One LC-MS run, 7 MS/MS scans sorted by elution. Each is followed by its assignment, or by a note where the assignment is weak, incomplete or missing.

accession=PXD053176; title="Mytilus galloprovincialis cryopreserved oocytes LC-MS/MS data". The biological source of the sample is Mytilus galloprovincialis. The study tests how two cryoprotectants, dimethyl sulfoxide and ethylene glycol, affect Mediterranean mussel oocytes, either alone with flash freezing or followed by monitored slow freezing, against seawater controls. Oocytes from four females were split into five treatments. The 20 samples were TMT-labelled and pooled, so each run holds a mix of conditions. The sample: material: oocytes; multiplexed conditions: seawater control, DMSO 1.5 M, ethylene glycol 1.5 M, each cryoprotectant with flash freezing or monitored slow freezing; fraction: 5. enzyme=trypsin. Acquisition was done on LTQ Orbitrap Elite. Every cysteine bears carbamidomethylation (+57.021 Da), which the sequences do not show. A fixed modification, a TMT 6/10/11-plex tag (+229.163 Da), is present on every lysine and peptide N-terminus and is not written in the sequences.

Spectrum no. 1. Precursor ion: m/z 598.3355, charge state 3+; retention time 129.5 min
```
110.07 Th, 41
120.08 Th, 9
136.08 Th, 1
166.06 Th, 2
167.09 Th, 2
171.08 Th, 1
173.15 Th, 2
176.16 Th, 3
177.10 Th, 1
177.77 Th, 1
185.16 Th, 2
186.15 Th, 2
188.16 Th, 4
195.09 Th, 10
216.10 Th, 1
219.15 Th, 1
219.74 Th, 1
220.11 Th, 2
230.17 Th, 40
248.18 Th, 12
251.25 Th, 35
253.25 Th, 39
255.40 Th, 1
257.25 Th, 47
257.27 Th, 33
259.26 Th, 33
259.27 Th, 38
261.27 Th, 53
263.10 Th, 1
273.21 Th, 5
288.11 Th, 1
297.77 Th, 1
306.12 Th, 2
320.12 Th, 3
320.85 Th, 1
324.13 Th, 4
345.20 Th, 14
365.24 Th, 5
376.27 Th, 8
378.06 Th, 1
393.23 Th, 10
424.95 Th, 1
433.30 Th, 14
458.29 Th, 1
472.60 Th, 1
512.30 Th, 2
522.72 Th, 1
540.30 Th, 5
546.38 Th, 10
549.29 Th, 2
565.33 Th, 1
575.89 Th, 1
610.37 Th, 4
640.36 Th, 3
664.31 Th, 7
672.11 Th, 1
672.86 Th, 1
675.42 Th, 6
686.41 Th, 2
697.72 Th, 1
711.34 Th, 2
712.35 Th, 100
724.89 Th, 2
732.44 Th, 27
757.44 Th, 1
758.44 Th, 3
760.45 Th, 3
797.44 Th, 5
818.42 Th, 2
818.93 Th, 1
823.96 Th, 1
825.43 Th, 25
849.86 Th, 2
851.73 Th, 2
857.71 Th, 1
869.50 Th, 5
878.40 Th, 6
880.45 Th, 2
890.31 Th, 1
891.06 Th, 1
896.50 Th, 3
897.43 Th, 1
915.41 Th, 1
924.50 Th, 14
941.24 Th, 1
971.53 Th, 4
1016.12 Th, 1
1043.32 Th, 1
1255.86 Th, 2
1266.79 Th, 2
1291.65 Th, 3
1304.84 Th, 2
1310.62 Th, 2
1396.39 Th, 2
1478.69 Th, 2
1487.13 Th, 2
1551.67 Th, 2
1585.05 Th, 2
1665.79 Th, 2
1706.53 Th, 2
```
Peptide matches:
1. YFGDIVHGELGK, probability 99%
Modified residues: only the fixed ones
Error: -4.4 ppm
From protein: Cytochrome c oxidase subunit 2 (COII, Q5F0J6)
Location: 8-19
Observed mass: 1791.985 Da
Fragment ions:
H immonium 110.07
F immonium 120.08
Y immonium 136.08
cleaved tag 230.17
int(HGE-18) 306.12
int(FGD) 320.12
int(HGE) 324.13
a1 365.24
y1 376.27
b1 393.23
y2 433.30
a2 512.30
b2 540.30
y3 546.38
y4 675.42
b4 712.35
y5 732.44
a5 797.44
b5 825.43
y6 869.50
a6 896.50
b6 924.50

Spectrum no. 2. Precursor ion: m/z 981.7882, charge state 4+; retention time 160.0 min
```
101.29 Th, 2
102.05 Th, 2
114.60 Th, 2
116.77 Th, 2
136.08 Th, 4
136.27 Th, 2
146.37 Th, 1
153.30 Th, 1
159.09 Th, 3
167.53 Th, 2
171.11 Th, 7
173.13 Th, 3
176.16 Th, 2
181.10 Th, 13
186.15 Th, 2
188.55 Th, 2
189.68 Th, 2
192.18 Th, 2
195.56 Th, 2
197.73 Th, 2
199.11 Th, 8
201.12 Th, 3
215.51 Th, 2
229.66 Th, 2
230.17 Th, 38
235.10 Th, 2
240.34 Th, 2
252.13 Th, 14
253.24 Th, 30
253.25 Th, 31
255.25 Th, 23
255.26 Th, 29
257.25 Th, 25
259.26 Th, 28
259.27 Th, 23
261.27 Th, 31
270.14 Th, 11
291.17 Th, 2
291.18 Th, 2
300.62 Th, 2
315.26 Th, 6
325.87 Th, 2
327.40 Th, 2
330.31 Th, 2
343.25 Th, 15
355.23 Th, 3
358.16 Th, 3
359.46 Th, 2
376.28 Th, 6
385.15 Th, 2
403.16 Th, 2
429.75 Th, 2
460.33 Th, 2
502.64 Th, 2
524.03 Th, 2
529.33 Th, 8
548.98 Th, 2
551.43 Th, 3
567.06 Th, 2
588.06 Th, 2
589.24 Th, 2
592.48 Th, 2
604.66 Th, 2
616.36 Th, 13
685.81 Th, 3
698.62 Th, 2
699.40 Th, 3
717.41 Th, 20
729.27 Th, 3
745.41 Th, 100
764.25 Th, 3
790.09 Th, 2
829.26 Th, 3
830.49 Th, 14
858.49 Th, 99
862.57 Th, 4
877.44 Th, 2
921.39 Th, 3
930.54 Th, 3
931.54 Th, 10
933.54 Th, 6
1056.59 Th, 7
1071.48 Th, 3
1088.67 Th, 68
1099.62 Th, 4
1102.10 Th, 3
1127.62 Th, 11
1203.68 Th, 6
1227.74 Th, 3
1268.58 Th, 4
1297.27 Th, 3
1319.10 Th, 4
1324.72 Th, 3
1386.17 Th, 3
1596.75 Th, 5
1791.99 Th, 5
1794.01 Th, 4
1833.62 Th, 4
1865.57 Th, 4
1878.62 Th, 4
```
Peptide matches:
1. LWSEIPTAISIEDYESNVSKDPEKEK, probability 90%
Modified residues: only the fixed ones
Error: +0.3 ppm
From protein: Inositol 1,4,5-trisphosphate receptor (MGAL_10B034685, A0A8B6FUU9)
Location: 748-773
Observed mass: 3923.124 Da
Fragment ions:
E immonium 102.05
Y immonium 136.08
W immonium 159.09
cleaved tag 230.17
int(PTA-18) 252.13
int(PTA) 270.14
a1 315.26
b1 343.25
int(IED) 358.16
y1 376.28
int(WSE-18) 385.15
int(WSE) 403.16
b2 529.33
b3 616.36
a4 717.41
b4 745.41
a5 830.49
b5 858.49
y3 862.57
b7 1056.59
y5 1088.67
b8 1127.62
y6 1203.68

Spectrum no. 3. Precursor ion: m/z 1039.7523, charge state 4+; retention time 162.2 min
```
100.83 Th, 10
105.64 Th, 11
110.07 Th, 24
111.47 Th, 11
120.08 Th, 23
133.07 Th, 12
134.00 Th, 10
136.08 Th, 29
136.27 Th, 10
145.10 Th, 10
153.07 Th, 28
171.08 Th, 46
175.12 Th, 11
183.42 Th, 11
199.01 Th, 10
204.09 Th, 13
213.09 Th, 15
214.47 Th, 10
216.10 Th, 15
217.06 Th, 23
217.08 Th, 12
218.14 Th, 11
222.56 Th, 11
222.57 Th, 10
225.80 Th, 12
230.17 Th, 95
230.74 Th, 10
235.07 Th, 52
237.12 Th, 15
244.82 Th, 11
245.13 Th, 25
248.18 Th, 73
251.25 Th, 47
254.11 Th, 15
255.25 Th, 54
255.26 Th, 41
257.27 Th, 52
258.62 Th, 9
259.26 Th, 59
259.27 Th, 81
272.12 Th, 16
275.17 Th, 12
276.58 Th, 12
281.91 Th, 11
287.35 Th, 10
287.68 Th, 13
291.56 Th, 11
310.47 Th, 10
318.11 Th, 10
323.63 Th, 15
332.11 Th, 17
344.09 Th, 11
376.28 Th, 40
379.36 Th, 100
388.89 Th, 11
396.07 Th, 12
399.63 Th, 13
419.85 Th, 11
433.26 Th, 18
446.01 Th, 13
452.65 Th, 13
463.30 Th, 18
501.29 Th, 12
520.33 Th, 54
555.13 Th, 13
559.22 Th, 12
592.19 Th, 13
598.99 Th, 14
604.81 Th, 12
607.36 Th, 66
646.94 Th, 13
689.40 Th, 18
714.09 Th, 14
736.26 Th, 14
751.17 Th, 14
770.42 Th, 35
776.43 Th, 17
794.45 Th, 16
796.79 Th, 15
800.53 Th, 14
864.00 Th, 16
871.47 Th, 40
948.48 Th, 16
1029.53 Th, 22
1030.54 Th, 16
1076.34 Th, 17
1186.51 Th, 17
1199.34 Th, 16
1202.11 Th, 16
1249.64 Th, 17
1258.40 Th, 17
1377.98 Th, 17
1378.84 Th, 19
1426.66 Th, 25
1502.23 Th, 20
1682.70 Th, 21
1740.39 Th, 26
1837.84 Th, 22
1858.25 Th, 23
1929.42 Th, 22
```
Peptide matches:
1. M(ox)STPFTDDMEIFLDHQGTSSELISQASATYSGSK, probability 45%
2. MSTPFTDDM(ox)EIFLDHQGTSSELISQASATYSGSK, probability 15%
Observed mass: 4154.980 Da
Fragment ions (first sequence):
H immonium 110.07
F immonium 120.08
Y immonium 136.08
cleaved tag 230.17
y1 376.28
y2 463.30
b3-64 501.29
y3 520.33
y4 607.36
y5 770.42
y6 871.47
y8 1029.53
y32-18^2+ 1837.84

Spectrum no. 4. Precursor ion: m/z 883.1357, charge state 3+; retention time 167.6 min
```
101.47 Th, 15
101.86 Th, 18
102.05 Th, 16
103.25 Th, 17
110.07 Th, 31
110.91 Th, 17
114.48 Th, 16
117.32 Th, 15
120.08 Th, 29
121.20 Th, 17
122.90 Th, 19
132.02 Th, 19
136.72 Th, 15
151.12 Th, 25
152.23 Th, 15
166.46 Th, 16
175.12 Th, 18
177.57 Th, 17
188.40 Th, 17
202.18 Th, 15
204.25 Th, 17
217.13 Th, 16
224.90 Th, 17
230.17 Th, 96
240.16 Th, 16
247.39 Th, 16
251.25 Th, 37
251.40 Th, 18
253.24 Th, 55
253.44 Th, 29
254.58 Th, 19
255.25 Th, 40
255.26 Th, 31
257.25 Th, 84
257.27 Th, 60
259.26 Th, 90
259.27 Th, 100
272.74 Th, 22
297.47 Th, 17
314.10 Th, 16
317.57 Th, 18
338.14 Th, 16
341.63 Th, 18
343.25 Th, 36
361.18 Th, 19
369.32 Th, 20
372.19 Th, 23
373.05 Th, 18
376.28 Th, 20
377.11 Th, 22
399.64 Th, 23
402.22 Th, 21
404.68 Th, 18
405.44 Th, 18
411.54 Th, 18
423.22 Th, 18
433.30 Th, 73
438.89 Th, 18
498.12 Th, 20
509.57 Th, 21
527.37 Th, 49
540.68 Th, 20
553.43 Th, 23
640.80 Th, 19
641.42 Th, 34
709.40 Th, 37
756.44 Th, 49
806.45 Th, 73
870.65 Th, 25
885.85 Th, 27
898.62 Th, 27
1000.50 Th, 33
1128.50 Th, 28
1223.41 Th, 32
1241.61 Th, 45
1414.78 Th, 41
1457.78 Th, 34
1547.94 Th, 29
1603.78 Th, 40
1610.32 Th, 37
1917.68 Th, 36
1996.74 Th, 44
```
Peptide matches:
1. LLANDEDATSLIQNNPFEGK, probability 90%
Modified residues: only the fixed ones
Error: -2.0 ppm
Observed mass: 2646.385 Da
Fragment ions:
E immonium 102.05
F immonium 120.08
cleaved tag 230.17
b1 343.25
y1 376.28
y2 433.30
b3 527.37
b4 641.42
y4 709.40
b5 756.44
y5 806.45
b7 1000.50
b10-18 1241.61
y11-18 1457.78

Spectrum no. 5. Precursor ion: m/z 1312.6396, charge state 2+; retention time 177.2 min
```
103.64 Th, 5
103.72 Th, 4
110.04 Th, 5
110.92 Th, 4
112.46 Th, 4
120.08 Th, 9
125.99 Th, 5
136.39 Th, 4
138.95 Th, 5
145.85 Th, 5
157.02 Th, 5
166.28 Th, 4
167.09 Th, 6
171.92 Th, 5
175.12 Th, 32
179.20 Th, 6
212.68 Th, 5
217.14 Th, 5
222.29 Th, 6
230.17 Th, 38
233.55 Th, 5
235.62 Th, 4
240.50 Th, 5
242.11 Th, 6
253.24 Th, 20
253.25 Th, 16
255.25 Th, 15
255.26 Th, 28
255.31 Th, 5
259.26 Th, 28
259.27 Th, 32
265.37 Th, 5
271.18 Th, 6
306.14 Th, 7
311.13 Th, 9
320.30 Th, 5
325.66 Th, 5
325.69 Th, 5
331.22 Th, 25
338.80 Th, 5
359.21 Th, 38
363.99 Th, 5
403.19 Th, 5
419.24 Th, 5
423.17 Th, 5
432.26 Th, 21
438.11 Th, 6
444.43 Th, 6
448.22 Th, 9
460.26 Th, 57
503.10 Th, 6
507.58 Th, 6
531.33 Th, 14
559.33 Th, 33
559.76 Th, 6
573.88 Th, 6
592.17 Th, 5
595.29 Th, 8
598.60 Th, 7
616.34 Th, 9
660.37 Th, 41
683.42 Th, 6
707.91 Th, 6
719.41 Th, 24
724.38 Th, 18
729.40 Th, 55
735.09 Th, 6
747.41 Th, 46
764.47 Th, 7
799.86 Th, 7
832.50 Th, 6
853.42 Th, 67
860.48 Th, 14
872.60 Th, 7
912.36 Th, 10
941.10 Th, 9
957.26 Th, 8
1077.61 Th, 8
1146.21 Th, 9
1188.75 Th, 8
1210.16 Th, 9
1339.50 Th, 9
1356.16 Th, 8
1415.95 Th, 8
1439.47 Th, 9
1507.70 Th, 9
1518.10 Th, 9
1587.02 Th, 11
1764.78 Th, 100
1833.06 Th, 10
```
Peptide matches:
1. ETVTSIPGSSFFSSDESFAMIR, probability 90%
Modified residues: only the fixed ones
Error: -1.2 ppm
From protein: Succinyl-CoA:3-ketoacid-coenzyme A transferase (MGAL_10B079611, A0A8B6FUS2)
Location: 371-392
Observed mass: 2623.265 Da
Fragment ions:
F immonium 120.08
y1 175.12
cleaved tag 230.17
int(PGS) 242.11
y2-17 271.18
int(SFA) 306.14
a1 331.22
b1 359.21
y3 419.24
a2 432.26
b2 460.26
a3 531.33
b3 559.33
b4 660.37
a5 719.41
y6 724.38
b5-18 729.40
b5 747.41
a6 832.50
y7 853.42
b6 860.48
y16 1764.78

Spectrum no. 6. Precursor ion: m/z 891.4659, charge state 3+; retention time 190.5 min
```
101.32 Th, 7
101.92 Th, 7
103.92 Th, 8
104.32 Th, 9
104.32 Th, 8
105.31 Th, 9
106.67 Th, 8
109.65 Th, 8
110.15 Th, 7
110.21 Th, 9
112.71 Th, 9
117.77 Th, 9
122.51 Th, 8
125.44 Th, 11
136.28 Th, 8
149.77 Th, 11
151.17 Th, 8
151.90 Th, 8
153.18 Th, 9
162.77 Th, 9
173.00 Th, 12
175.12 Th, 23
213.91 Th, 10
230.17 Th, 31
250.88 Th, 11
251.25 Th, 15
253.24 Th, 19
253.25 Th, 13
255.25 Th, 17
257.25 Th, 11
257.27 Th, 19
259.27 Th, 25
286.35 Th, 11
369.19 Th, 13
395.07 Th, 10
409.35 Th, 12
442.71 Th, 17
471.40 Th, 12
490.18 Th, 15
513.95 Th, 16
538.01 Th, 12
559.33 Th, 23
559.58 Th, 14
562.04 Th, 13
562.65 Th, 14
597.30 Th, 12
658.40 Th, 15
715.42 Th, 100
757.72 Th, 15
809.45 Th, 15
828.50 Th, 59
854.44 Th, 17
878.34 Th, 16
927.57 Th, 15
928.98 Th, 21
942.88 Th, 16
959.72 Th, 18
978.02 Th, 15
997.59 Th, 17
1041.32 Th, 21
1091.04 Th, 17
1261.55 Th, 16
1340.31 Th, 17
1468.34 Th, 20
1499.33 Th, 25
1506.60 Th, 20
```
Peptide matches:
1. TIDVGIVSSEDALNYGFSGVMLR, probability 90%
Modified residues: only the fixed ones
Error: +1.1 ppm
From protein: Complex I-49kD (MGAL_10B067506, A0A8B6F6I0)
Location: 278-300
Observed mass: 2671.376 Da
Fragment ions:
y1 175.12
cleaved tag 230.17
b3 559.33
b4 658.40
b5 715.42
b6 828.50
b7 927.57

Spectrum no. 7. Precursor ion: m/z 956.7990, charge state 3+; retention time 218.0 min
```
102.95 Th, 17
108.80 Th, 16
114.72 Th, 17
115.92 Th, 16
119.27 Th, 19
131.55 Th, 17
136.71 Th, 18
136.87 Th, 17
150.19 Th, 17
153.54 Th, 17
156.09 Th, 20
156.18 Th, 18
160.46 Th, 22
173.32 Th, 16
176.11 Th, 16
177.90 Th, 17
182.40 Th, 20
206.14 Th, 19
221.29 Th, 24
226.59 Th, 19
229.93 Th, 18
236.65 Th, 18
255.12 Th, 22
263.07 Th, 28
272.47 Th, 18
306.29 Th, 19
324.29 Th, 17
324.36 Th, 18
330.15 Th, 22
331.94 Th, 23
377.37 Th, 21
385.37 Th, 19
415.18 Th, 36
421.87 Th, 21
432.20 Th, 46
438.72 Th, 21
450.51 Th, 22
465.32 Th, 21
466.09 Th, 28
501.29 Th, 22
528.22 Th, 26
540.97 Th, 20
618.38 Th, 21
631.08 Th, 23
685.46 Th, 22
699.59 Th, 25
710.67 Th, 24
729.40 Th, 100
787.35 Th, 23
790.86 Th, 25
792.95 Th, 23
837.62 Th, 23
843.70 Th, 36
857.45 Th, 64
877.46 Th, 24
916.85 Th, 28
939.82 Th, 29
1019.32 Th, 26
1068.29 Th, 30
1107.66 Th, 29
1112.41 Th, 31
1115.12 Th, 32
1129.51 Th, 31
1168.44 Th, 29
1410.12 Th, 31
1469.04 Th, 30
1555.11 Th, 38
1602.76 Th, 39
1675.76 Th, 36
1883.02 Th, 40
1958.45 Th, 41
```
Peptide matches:
1. GVDLDQLLDMSNEQLM(ox)ELFPCR, probability 45%
2. GVDLDQLLDM(ox)SNEQLMELFPCR, probability 15%
Observed mass: 2867.375 Da
Fragment ions (first sequence):
y3-17 415.18
y3 432.20
b3 501.29
b5 729.40
b6 857.45